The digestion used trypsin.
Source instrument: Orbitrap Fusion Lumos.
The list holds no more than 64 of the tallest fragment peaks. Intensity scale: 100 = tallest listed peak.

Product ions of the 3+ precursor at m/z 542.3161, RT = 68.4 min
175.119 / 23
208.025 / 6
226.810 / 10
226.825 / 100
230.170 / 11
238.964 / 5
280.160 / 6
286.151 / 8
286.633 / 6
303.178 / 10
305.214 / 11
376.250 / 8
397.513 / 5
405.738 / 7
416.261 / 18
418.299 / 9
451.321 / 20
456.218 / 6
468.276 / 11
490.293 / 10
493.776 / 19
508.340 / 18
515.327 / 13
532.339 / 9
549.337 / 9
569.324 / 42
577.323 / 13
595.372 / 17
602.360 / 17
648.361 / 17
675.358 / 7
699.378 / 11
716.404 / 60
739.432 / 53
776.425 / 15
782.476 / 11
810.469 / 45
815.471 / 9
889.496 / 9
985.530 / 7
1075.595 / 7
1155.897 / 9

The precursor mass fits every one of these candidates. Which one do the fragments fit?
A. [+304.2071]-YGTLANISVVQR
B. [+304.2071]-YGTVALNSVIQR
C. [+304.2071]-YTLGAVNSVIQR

Choice C, [+304.2071]-YTLGAVNSVIQR. Ion types: b and y; matched: 6 for A, 7 for B and 11 for C.

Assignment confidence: 99%
Labelled peaks: {"716.404": "y6", "739.432": "b4", "810.469": "b5", "569.324": "b2", "175.119": "y1", "416.261": "y3", "602.360": "y5", "515.327": "y4", "782.476": "a5", "699.378": "y6-NH3", "305.214": "cleaved tag", "468.276": "b1", "303.178": "y2", "815.471": "y7", "286.151": "y2-NH3"}